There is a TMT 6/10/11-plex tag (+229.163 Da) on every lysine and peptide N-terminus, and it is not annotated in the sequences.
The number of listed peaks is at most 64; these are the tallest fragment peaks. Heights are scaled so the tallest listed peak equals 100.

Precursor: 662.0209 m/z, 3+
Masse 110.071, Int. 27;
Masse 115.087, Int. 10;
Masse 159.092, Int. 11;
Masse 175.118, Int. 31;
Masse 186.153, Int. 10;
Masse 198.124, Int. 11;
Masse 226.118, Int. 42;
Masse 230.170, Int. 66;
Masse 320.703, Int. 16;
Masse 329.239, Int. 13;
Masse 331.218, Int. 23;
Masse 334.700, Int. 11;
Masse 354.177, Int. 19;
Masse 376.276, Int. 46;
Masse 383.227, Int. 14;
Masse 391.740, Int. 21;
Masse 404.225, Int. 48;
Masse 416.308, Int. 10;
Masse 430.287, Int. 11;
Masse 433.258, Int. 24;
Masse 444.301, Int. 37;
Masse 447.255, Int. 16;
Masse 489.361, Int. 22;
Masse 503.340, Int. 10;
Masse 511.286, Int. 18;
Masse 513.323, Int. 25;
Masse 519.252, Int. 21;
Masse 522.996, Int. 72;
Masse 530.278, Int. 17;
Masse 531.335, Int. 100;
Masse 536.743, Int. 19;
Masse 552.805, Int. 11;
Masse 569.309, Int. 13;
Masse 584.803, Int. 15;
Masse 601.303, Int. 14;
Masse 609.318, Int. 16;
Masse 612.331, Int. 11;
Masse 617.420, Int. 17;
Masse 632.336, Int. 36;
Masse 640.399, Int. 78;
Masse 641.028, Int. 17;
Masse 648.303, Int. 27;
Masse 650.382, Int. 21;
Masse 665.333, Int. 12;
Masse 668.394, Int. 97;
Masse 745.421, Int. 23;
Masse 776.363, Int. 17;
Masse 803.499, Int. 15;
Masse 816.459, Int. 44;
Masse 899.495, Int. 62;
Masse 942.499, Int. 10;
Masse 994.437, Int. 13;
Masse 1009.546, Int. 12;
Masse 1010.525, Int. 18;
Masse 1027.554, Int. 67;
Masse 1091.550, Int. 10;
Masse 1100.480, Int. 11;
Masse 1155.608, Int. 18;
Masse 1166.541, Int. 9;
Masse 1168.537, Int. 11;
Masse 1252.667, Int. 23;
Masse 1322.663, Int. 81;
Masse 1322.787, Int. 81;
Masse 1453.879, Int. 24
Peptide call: TLSHPQQM(+15.99)ALLDQTR - 0.99
PTMs: oxidation on M8
Calculated monoisotopic mass: 1983.0410 Da
Backbone bonds with an ion: 13 of 14
Source protein: Talin 1 (TLN1, A0A8C0SER8)
Protein positions: 1769-1783
Observed mass: 1983.041 Da
Residues whose order the peaks leave open: Q13-T14
Annotation:
  110.071 immonium H
  175.118 y(1)
  230.170 whole tag
  331.218 b(1)
  334.700 b(4)^2
  354.177 PQQ internal
  383.227 b(5)^2
  404.225 y(3)
  416.308 a(2)
  444.301 b(2)
  447.255 b(6)^2
  503.340 a(3)
  511.286 b(7)^2
  513.323 b(3)-H2O
  519.252 y(4)
  531.335 b(3)
  584.803 b(8)^2
  601.303 y(10)-H2O^2
  632.336 y(5)
  640.399 a(4)
  650.382 b(4)-H2O
  668.394 b(4)
  745.421 y(6)
  816.459 y(7)
  899.495 y(8)-CH4SO
  1027.554 y(9)-CH4SO
  1091.550 y(9)
  1155.608 y(10)-CH4SO
  1252.667 y(11)-CH4SO

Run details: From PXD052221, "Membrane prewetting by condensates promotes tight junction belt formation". Organism: Canis lupus familiaris. Sample conditions: strain: MDCK-II. For digestion, trypsin was used. Data were collected on Orbitrap Fusion Lumos.